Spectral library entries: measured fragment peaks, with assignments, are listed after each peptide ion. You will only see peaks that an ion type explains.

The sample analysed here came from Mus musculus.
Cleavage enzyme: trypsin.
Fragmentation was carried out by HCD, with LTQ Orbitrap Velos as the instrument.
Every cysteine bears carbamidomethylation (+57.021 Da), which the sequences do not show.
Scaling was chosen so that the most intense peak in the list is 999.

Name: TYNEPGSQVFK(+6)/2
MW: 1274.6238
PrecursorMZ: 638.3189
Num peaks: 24
101.071 162 imm. Q
102.055 30 imm. E
120.081 148 imm. F
135.122 214 y1-18
136.076 194 imm. Y
153.134 145 y1
155.081 36 internal PG
216.098 86 internal SQ
226.082 109 internal NE-18
237.124 999 a2
242.114 30 internal PGS
244.093 115 internal NE
265.117 183 b2
300.202 97 y2
370.173 105 internal PGSQ
379.162 28 b3
384.722 47 y7^2+
399.270 28 y3
469.239 121 internal PGSQV
508.206 39 b4
671.380 35 y6
768.434 592 y7
994.494 40 y9-17
1011.513 117 y9
How sure: secure

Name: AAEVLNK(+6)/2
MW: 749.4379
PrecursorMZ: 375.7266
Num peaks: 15
102.055 211 imm. E
115.087 999 a2
135.123 402 y1-18
136.106 127 y1-17
143.082 687 b2
153.133 184 y1
250.149 200 y2-17
267.176 632 y2
272.125 107 b3
300.156 108 internal AEV
380.260 406 y3
479.329 334 y4
590.362 105 y5-18
608.371 325 y5
679.406 105 y6
How sure: secure

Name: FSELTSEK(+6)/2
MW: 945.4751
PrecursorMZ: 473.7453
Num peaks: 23
102.055 59 imm. E
120.081 999 imm. F
135.123 125 y1-18
136.107 54 y1-17
153.133 107 y1
171.077 24 internal TS-18
187.144 18 internal LT-28
189.087 28 internal TS
197.128 19 internal LT-18
207.113 203 a2
215.140 40 internal LT
217.082 68 internal SE
217.099 29 b2-18
235.107 65 b2
264.165 78 y2-18
282.176 51 y2
369.209 125 y3
470.256 121 y4
583.338 103 y5
694.368 50 y6-18
712.382 163 y6
781.397 25 y7-18
799.415 188 y7
How sure: secure

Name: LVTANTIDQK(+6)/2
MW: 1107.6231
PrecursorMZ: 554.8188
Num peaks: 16
101.072 132 imm. Q
135.123 145 y1-18
136.107 45 y1-17
153.133 107 y1
185.165 999 a2
213.160 302 b2
263.181 89 y2-18
264.165 190 y2-17
281.191 204 y2
388.184 34 internal TANT
396.219 208 y3
509.303 102 y4
610.345 49 y5
724.397 169 y6
795.433 114 y7
896.477 375 y8
How sure: secure